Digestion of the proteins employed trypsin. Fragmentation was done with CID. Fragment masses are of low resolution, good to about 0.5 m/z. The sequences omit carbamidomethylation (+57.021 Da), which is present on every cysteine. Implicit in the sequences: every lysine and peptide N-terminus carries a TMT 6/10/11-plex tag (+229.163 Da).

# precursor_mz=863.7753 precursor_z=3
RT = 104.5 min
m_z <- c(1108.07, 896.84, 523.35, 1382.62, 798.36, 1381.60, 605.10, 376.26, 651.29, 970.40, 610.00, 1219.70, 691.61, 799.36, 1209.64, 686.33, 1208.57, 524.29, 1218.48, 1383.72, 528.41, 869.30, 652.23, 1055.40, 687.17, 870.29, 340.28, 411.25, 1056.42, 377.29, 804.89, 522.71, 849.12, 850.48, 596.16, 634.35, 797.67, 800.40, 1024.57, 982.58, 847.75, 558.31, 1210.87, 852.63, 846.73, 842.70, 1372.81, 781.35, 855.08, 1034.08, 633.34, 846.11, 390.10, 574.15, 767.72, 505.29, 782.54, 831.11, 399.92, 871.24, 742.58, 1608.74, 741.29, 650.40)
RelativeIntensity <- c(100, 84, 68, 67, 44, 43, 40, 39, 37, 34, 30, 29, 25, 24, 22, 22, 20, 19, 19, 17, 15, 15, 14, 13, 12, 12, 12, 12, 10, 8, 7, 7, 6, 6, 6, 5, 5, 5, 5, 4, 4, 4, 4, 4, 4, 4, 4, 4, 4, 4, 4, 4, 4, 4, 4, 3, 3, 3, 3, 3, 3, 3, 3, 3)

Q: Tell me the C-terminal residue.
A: Lysine (K)

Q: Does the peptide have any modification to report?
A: Modifications to report: none.

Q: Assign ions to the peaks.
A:
mz,ion
376.26,y1 +K
523.35,y2 +F
651.29,y3 +Q
798.36,y4 +F
982.58,y6 +LA
1208.57,y8 +PE
605.10,y8(2+)
686.33,y9(2+) +Y
767.72,y10(2+) +Y
741.29,b4
869.30,b5 +Q
1055.40,b6 +W
528.41,b6(2+)
1218.48,b7 +Y
1381.60,b8 +Y
691.61,b8(2+)
896.84,b12(2+)
970.40,b13(2+) +F
1034.08,b14(2+) +Q
505.29,y2-H2O
633.34,y3-H2O
634.35,y3-NH3
781.35,y4-NH3
377.29,y1 isotope
524.29,y2 isotope
652.23,y3 isotope
799.36,y4 isotope
1056.42,b6 isotope

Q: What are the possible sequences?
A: FGCFQWYYPELAFQFK
Confidence in the match: 0.99